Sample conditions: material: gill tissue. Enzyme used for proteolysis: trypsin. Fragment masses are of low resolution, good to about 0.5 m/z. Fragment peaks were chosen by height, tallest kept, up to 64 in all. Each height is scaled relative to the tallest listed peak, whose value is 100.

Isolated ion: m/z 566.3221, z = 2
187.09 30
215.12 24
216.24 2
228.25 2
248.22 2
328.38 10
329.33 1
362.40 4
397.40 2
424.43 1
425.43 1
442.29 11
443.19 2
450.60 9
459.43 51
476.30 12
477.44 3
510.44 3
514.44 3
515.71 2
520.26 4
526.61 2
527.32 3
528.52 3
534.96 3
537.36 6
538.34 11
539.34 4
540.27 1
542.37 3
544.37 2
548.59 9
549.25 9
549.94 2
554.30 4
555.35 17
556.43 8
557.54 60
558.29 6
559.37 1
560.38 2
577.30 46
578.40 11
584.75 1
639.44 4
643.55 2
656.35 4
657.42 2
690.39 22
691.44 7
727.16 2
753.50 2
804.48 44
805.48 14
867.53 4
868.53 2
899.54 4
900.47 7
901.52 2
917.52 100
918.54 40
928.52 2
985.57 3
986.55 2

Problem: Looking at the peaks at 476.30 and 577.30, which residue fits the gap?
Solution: A difference of 101.00 is observed; it matches threonine (T), residue mass 101.05.

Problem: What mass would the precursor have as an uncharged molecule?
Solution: 1130.630 Da [(m/z − 1.00728) × 2].

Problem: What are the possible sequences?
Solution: TILNLTNNTK
Match probability: 99%

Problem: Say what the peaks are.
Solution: 476.30 is y4 | 577.30 is y5 | 690.39 is y6 | 804.48 is y7 | 917.52 is y8 | 459.43 is y8^2 | 215.12 is b2 | 328.38 is b3 | 442.29 is b4 | 555.35 is b5 | 656.35 is b6 | 985.57 is b9 | 560.38 is y5-NH3 | 899.54 is y8-H2O | 900.47 is y8-NH3 | 537.36 is b5-H2O | 538.34 is b5-NH3 | 639.44 is b6-NH3 | 867.53 is b8-NH3 | 187.09 is a2 | 527.32 is a5 | 557.54 is p-H2O^2 | 443.19 is b4 M+1 | 477.44 is y4 M+1 | 539.34 is b5-NH3 M+1 | 556.43 is b5 M+1 | 578.40 is y5 M+1 | 657.42 is b6 M+1 | 691.44 is y6 M+1 | 805.48 is y7 M+1 | 868.53 is b8-NH3 M+1 | 901.52 is y8-NH3 M+1 | 918.54 is y8 M+1 | 986.55 is b9 M+1